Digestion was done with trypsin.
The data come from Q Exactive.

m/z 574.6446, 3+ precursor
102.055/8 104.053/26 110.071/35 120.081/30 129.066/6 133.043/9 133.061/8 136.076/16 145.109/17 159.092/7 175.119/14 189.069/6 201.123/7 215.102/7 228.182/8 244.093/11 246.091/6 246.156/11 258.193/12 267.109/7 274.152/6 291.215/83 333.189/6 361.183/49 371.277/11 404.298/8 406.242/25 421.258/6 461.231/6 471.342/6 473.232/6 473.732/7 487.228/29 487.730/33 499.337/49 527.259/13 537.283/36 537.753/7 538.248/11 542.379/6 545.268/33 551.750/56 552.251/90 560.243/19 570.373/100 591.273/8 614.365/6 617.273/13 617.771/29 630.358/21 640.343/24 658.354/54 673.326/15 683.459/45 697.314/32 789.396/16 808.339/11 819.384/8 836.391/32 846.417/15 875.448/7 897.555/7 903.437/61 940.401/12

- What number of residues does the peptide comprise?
  12 residues long.

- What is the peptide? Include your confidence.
  [iTRAQ4plex]-LLQAIVDQC[Carbamidomethyl]MDK[iTRAQ4plex] (confident)

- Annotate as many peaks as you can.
  291.215: y1 | 406.242: y2 | 537.283: y3 | 697.314: y4 | 940.401: y6 | 258.193: b1 | 371.277: b2 | 499.337: b3 | 570.373: b4 | 683.459: b5 | 897.555: b7 | 808.339: y5-NH3 | 471.342: a3 | 542.379: a4 | 104.053: M immonium | 133.043: C(cam) immonium | 145.109: whole tag

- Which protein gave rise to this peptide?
  Serine palmitoyltransferase 1 (Sptlc1, O35704), residues 411 to 422.

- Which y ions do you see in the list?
  y1, y2, y3, y4 and y6.

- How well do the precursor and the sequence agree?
  theoretical_mz=574.6438; error=+1.4 ppm.